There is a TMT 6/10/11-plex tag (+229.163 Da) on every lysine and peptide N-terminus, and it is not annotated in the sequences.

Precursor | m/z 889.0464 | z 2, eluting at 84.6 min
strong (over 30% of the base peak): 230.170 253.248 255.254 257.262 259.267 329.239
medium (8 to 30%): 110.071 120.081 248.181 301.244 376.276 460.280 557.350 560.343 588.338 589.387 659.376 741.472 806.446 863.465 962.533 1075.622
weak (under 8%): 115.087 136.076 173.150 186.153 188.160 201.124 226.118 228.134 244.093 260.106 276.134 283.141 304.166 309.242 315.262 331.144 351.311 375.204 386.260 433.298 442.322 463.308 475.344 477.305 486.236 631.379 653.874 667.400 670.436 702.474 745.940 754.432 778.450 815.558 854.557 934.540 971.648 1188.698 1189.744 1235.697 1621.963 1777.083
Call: VMQAFGVLLNVK
Chance of being right: 0.99
Mods: only the fixed ones | Elemental formula: C77[13C]8H143N17[15N]2O19S | Precursor mass error: +2.5 ppm | Protein's organism: Pisum sativum | Observed mass: 1776.078 Da | Order not fixed by the main ion series: none
Identified fragments: 376.276 is y1, 475.344 is y2, 589.387 is y3, 702.474 is y4, 815.558 is y5, 971.648 is y7, 1189.744 is y9, 329.239 is b1, 460.280 is b2, 588.338 is b3, 659.376 is b4, 806.446 is b5, 863.465 is b6, 962.533 is b7, 1075.622 is b8, 1188.698 is b9, 301.244 is a1, 560.343 is a3, 631.379 is a4, 778.450 is a5, 934.540 is a7, 1777.083 is precursor, 276.134 is int. AFG, 304.166 is int. FGV, 331.144 is int. MQA, 375.204 is int. AFGV, 120.081 is imm. F, 230.170 is tag ion

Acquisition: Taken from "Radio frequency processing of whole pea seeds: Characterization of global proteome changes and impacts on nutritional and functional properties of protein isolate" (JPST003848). The sample material stems from Lathyrus oleraceus subsp. oleraceus. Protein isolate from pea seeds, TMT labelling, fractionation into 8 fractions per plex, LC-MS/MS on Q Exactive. Sample conditions: material: seed protein isolate. The protein sample was treated with trypsin for digestion. Instrument of acquisition: Q Exactive.